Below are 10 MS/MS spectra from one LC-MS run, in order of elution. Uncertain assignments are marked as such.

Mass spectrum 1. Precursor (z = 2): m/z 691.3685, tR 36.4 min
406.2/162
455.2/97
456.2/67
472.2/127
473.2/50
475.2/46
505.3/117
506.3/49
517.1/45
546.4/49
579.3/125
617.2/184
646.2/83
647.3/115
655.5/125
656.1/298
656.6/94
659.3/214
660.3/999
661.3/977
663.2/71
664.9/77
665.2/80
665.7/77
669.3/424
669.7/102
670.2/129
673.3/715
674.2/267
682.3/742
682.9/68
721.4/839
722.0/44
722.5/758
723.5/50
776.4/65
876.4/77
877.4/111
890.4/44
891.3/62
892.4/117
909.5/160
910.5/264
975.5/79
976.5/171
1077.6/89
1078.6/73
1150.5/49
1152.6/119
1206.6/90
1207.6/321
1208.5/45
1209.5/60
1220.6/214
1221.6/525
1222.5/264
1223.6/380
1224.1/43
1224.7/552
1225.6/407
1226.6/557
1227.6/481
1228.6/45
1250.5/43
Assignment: (+304.21)-TVTDSTPAER via the M+1 peak
Estimated probability: 98%
Could also be: none
PTMs: a TMTpro tag on the N-terminus | Chemical formula: C51[13C]7H98N14[15N]2O22 | Theoretical neutral mass: 1379.7217 Da | Protein: NAD(P)H oxidoreductase YRKL, Putative NADPH-quinone reductase (Modulator of drug activity B), Flavodoxin 2 (KY5_3688, A0A291QB23) | Protein's organism: Streptomyces formicae
Interpreted peaks:
- 406.2: b1
- 455.2: y4-NH3
- 472.2: y4
- 473.2: y4 isotope
- 505.3: b2
- 506.3: b2 isotope
- 660.3: y6
- 682.3: p-H2O 2+
- 721.4: b4
- 876.4: y8
- 891.3: b6-H2O
- 909.5: b6
- 975.5: y9
- 1077.6: b8
- 1078.6: b8 isotope
- 1206.6: b9

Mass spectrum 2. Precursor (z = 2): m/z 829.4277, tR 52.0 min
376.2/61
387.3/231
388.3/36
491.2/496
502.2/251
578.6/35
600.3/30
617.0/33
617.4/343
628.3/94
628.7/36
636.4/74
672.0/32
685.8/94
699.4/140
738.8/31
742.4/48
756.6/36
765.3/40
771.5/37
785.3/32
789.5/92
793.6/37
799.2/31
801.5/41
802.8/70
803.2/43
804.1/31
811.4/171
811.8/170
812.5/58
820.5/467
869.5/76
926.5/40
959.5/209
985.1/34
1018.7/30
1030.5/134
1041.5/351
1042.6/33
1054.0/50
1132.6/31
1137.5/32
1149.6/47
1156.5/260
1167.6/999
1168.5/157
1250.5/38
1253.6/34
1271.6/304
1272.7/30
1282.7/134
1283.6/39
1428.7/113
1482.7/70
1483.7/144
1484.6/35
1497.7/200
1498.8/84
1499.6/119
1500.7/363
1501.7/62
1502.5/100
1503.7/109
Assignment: (+304.21)-AN(+0.98)HAGLGDDDVLR
Estimated probability: 99%
Could also be: none
PTMs: a TMTpro tag on the N-terminus and deamidation on N2 | Chemical formula: C63[13C]7H113N19[15N]2O25 | Theoretical neutral mass: 1656.8392 Da
Interpreted peaks:
- 376.2: b1
- 387.3: y3
- 388.3: y3 isotope
- 491.2: b2
- 502.2: y4
- 617.4: y5
- 628.3: b3
- 685.8: b11 2+
- 699.4: b4
- 771.5: y7-H2O
- 789.5: y7
- 820.5: p-H2O 2+
- 869.5: b6
- 926.5: b7
- 959.5: y9
- 1030.5: y10
- 1041.5: b8
- 1042.6: b8 isotope
- 1149.6: y11-H2O
- 1156.5: b9
- 1167.6: y11
- 1168.5: y11 isotope
- 1253.6: b10-H2O
- 1271.6: b10
- 1272.7: b10 isotope
- 1282.7: y12
- 1283.6: y12 isotope
- 1483.7: b12
- 1484.6: b12 isotope

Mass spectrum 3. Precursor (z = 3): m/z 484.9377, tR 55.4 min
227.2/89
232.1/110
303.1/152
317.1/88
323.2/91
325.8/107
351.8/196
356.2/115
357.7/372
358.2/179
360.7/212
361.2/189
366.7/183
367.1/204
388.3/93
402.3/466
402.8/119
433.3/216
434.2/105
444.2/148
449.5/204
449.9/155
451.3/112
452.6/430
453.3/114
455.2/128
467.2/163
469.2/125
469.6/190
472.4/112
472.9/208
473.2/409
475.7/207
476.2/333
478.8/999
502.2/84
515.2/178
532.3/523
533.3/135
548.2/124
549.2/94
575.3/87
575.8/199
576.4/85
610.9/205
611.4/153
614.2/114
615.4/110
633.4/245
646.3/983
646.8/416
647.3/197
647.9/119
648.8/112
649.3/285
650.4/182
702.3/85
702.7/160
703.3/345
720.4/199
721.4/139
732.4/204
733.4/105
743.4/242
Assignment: (+304.21)-GAVTVATNMAGR via the M+1 peak
Estimated probability: 99%
Could also be: none
PTMs: a TMTpro tag on the N-terminus | Chemical formula: C54[13C]7H107N17[15N]2O19S | Theoretical neutral mass: 1450.7887 Da | Protein: Protein translocase subunit SecA (secA, A0A291Q9L4) | Protein's organism: Streptomyces formicae
Interpreted peaks:
- 232.1: y2
- 303.1: y3
- 360.7: y7 2+
- 402.3: b6 2+
- 433.3: b2
- 434.2: y4
- 452.6: b7 2+
- 478.8: p-H2O 3+
- 532.3: b3
- 533.3: b3 isotope
- 548.2: y5
- 575.3: b9 2+
- 610.9: b10 2+
- 633.4: b4
- 649.3: y6
- 720.4: y7
- 732.4: b5
- 733.4: b5 isotope

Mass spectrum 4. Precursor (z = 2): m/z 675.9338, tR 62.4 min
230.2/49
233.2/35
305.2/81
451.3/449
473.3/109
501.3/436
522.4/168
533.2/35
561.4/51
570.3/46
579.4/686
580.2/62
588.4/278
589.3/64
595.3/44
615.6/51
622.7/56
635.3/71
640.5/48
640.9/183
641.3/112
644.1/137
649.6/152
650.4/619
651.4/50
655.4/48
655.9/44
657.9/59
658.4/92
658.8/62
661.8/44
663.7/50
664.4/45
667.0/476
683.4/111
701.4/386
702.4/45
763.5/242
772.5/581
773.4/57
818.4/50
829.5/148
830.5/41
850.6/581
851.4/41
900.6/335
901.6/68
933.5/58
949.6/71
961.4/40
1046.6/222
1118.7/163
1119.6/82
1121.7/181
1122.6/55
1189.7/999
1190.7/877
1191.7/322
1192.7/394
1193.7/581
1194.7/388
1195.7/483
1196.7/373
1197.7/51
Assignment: (+304.21)-PVSLAGAK(+304.21)
Estimated probability: 99%
Could also be: none
PTMs: a TMTpro tag on the N-terminus and a TMTpro tag on K8 | Chemical formula: C49[13C]14H109N11[15N]4O16 | Theoretical neutral mass: 1349.8528 Da | Protein: Putative secreted protein (KY5_0310c, A0A291Q1F6) | Protein's organism: Streptomyces formicae
Interpreted peaks:
- 451.3: y1
- 473.3: a2
- 501.3: b2
- 522.4: y2
- 561.4: y3-H2O
- 570.3: b3-H2O
- 579.4: y3
- 580.2: y3 isotope
- 588.4: b3
- 589.3: b3 isotope
- 650.4: y4
- 651.4: y4 isotope
- 667.0: p-H2O 2+
- 683.4: b4-H2O
- 701.4: b4
- 702.4: b4 isotope
- 763.5: y5
- 772.5: b5
- 773.4: b5 isotope
- 829.5: b6
- 830.5: b6 isotope
- 850.6: y6
- 851.4: y6 isotope
- 900.6: b7
- 901.6: b7 isotope
- 949.6: y7

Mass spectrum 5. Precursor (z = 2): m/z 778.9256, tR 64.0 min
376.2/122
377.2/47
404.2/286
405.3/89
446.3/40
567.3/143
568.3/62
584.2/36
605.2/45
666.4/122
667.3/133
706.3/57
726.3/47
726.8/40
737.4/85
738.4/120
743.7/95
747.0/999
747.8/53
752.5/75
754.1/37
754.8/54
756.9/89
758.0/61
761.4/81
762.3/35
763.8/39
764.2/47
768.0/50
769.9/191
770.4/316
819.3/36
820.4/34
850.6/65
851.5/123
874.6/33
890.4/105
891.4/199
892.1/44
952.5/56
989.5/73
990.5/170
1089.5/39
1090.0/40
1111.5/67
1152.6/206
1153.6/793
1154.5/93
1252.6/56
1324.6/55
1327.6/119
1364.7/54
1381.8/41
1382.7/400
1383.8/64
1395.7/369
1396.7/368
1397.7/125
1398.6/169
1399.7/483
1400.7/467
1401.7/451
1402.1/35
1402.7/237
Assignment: (+304.21)-VYVALTNNSDR via the M+1 peak
Estimated probability: 90%
Could also be: none
PTMs: a TMTpro tag on the N-terminus | Chemical formula: C61[13C]7H111N17[15N]2O22 | Theoretical neutral mass: 1554.8327 Da | Protein: Phosphatase (KY5_4167, A0A291QCK8) | Protein's organism: Streptomyces formicae
Interpreted peaks:
- 376.2: a1
- 377.2: y3
- 404.2: b1
- 405.3: b1 isotope
- 567.3: b2
- 568.3: b2 isotope
- 605.2: y5
- 666.4: b3
- 706.3: y6
- 737.4: b4
- 819.3: y7
- 850.6: b5
- 890.4: y8
- 989.5: y9
- 1152.6: y10
- 1364.7: b10-NH3
- 1381.8: b10

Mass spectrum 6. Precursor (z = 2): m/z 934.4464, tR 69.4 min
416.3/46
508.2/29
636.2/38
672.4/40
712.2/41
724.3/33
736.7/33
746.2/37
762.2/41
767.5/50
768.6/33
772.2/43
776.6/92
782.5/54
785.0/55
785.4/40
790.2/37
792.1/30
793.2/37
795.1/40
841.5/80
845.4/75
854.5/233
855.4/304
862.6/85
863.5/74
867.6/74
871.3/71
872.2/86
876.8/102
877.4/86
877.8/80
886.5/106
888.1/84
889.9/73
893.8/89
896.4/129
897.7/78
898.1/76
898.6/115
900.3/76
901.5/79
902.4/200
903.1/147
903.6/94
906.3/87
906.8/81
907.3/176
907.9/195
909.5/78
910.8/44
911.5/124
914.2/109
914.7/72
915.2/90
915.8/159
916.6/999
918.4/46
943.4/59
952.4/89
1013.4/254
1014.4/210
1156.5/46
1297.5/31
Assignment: (+304.21)-EYDEGDPWPAEVR via the M+1 peak
Estimated probability: 50%
Could also be: none
Interpreted peaks:
- 712.2: b3
- 841.5: b4
- 854.5: y7
- 898.6: b5
- 952.4: y8-NH3
- 1013.4: b6

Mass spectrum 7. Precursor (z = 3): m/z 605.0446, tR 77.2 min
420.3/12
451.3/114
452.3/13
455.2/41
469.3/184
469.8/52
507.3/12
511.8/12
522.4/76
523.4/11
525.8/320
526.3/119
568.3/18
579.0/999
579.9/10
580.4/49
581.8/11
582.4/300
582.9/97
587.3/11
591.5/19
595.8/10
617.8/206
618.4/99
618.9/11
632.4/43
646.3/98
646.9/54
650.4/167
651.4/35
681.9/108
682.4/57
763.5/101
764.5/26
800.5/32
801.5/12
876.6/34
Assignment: (+304.21)-DLVPAHLLAGAK(+304.21)
Estimated probability: 99%
Could also be: none
PTMs: a TMTpro tag on the N-terminus and a TMTpro tag on K12 | Chemical formula: C71[13C]14H143N17[15N]4O21 | Theoretical neutral mass: 1812.1118 Da
Interpreted peaks:
- 451.3: y1
- 452.3: y1 isotope
- 469.3: b6 2+
- 522.4: y2
- 523.4: y2 isotope
- 525.8: b7 2+
- 582.4: b8 2+
- 617.8: b9 2+
- 646.3: b10 2+
- 650.4: y4
- 651.4: y4 isotope
- 681.9: b11 2+
- 763.5: y5
- 764.5: y5 isotope
- 800.5: b5
- 801.5: b5 isotope
- 876.6: y6

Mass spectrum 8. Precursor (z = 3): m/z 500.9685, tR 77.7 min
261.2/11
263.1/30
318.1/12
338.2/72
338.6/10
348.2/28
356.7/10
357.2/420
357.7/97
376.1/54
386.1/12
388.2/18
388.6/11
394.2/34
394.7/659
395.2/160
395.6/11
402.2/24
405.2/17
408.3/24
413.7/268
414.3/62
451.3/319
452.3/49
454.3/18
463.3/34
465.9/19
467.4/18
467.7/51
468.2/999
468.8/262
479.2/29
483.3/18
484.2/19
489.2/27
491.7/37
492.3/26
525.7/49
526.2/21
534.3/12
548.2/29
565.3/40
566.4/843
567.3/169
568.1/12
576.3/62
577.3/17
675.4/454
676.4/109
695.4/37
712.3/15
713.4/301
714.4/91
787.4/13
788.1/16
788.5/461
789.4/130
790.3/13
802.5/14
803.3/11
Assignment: (+304.21)-N(+0.98)GVVLFDK(+304.21)
Estimated probability: 95%
Could also be: none
PTMs: a TMTpro tag on the N-terminus, deamidation on N1 and a TMTpro tag on K8 | Chemical formula: C57[13C]14H115N11[15N]4O19 | Theoretical neutral mass: 1499.8845 Da | Protein: Htaa domain-containing protein (KY5_2268c, A0A291Q6Z4) | Protein's organism: Streptomyces formicae
Interpreted peaks:
- 338.2: b4 2+
- 357.2: y3 2+
- 394.7: b5 2+
- 413.7: y4 2+
- 451.3: y1
- 452.3: y1 isotope
- 463.3: y5 2+
- 468.2: b6 2+
- 525.7: b7 2+
- 566.4: y2
- 567.3: y2 isotope
- 576.3: b3
- 577.3: b3 isotope
- 675.4: b4
- 676.4: b4 isotope
- 695.4: y3-H2O
- 713.4: y3
- 714.4: y3 isotope
- 788.5: b5
- 789.4: b5 isotope

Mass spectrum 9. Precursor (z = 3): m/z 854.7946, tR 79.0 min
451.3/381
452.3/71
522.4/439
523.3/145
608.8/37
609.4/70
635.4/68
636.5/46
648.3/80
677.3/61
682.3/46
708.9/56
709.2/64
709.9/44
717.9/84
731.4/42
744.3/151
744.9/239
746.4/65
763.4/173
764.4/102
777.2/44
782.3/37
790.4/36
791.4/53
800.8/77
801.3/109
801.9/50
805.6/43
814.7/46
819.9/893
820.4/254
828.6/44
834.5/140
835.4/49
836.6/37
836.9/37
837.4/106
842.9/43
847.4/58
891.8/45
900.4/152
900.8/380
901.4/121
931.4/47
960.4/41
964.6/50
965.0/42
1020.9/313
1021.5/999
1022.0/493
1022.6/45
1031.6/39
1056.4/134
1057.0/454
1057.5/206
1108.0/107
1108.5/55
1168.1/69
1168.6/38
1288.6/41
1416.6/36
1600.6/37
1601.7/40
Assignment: (+304.21)-N(+0.98)NNPGEVDAAEALQAQLAK(+304.21)
Estimated probability: 35%
Could also be: (+304.21)-NNN(+0.98)PGEVDAAEALQAQLAK(+304.21) - 35%; (+304.21)-NN(+0.98)NPGEVDAAEALQAQLAK(+304.21) - 30%
Protein: Oligopeptide ABC transporter, periplasmic oligopeptide-binding protein OppA (KY5_5630, A0A291QGG7) | Protein's organism: Streptomyces formicae
Interpreted peaks for the leading candidate:
- 451.3: y1
- 452.3: y1 isotope
- 522.4: y2
- 523.3: y2 isotope
- 608.8: b9 2+
- 648.3: b3
- 708.9: b11 2+
- 744.3: b12 2+
- 746.4: y4-NH3
- 763.4: y4
- 764.4: y4 isotope
- 801.3: b13 2+
- 834.5: y5
- 835.4: y5 isotope
- 900.8: b15 2+
- 931.4: b6
- 964.6: b16 2+
- 1021.5: b17 2+
- 1057.0: b18 2+
- 1416.6: b11

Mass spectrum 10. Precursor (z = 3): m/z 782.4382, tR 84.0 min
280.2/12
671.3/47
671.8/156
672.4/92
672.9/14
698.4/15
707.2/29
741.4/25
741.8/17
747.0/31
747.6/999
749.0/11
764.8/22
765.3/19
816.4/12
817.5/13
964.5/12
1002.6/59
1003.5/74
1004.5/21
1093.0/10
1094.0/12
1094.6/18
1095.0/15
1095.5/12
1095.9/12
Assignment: (+304.21)-LLVADADPATGELVDLDRR via the M+2 peak
Estimated probability: 50%
Could also be: none
Interpreted peaks:
- 671.8: y12 2+
- 764.8: y14 2+
- 1002.6: b7

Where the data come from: The sample was prepared from Streptomyces formicae. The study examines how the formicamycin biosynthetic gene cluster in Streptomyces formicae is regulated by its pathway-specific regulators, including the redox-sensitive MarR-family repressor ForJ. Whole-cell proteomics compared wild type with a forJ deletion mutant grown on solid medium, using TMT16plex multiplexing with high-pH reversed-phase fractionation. The digest was prepared with trypsin. Fragment spectra were generated by CID and measured on Orbitrap Eclipse. Low-resolution MS/MS; allow 0.5 m/z on fragment masses.